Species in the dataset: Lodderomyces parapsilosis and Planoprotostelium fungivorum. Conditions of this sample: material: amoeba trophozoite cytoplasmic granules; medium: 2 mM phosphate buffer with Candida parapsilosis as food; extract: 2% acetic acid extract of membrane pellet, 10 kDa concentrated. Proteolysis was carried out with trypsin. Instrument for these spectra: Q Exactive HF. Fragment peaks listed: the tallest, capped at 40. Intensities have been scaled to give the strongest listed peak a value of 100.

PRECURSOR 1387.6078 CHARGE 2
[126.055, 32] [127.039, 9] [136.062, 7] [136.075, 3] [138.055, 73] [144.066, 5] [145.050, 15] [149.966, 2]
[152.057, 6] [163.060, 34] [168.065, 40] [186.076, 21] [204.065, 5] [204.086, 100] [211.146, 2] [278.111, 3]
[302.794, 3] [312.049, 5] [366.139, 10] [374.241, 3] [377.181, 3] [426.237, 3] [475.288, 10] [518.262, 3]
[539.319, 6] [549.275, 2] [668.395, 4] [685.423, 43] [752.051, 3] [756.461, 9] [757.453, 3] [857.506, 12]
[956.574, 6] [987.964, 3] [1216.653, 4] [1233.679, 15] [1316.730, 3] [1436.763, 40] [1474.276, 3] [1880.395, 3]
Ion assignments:
mz,ion
374.241,y3
475.288,y4
685.423,y6
756.461,y7
857.506,y8
956.574,y9
278.111,b2
377.181,b3
549.275,b5
668.395,y6-NH3
138.055,ox HexNAc fragment
144.066,ox HexNAc fragment
168.065,ox HexNAc-2H2O
186.076,ox HexNAc-H2O
204.086,ox HexNAc
366.139,ox HexHexNAc
1233.679,Y0
1436.763,Y1
211.146,int(PI)
426.237,int(PITN)
539.319,int(PITNL)
136.075,immonium Y
Likeliest peptide: YN(HexNAc2Hex7)VTAPITNLK
Confidence in the match: 90%
Monoisotopic mass: 2773.2050 Da
Share of listed intensity explained: 75%
Backbone bonds with an ion: 6 of 10
Protein match: Peptidase S53 domain-containing protein (PROFUN_00982, A0A2P6N4C6)
Position in protein: 215-225
Order not fixed by the main ion series: Y1-N2, P6-I7, N9-K11